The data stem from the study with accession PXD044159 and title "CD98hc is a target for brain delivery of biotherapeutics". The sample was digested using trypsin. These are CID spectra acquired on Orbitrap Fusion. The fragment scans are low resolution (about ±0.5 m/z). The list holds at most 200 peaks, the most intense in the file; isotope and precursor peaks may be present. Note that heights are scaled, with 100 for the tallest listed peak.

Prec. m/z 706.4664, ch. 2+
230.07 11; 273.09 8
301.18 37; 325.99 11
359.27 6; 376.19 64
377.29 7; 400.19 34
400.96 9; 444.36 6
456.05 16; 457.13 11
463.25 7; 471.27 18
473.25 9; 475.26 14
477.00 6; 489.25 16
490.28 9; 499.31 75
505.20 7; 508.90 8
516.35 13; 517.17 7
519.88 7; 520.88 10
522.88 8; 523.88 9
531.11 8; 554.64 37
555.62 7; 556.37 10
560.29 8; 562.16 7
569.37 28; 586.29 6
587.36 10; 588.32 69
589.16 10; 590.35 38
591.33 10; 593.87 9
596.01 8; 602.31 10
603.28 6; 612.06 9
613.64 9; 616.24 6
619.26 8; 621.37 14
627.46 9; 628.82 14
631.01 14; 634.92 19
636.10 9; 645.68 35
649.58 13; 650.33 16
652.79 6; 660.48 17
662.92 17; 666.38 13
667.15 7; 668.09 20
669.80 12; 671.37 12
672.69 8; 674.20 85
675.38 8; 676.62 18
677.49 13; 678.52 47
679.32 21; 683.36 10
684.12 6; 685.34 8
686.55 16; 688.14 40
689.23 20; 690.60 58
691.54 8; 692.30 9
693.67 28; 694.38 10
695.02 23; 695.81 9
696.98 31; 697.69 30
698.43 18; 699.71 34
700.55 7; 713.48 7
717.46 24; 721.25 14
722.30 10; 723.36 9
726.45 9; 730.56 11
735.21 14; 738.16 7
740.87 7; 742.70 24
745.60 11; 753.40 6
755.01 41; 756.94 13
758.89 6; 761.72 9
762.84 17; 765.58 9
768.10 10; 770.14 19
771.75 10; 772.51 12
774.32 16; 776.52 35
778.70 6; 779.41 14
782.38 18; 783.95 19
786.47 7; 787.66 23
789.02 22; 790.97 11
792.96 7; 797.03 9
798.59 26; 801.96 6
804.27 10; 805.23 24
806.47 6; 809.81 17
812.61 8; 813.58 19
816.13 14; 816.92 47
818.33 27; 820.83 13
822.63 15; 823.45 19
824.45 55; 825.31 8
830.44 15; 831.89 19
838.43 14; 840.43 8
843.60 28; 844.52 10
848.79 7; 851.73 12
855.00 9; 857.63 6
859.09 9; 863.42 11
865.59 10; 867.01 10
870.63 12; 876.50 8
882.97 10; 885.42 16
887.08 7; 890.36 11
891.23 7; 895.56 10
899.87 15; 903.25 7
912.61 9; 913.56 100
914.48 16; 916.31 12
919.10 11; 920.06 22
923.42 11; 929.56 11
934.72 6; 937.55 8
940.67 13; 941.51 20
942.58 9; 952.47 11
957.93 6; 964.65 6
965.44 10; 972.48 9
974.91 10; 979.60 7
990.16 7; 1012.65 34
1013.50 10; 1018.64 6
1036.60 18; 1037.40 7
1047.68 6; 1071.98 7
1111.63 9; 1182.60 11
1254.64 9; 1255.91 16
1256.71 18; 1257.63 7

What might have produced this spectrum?
#1 (+229.16)-AVVPVDLLK(+229.16) [0.99]

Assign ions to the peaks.
376.19 y1; 489.25 y2; 717.46 y4; 913.56 y6; 1012.65 y7; 1111.63 y8; 301.18 b1; 400.19 b2; 499.31 b3; 1036.60 b8; 1018.64 b8-H2O; 273.09 a1; 471.27 a3 or y2-H2O; 895.56 y6-H2O or a7; 696.98 precursor-H2O^2; 377.29 y1 iso1; 914.48 y6 iso1; 1013.50 y7 iso1

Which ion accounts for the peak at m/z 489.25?
The peak at m/z 489.25 comes from y2, that is, the last 2 residues (LK), charge 1+.

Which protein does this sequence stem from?
Constitutive coactivator of PPAR-gamma-like protein 2 (FAM120C, Q9NX05), residues 17 to 25.

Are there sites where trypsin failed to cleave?
Missed sites: 0.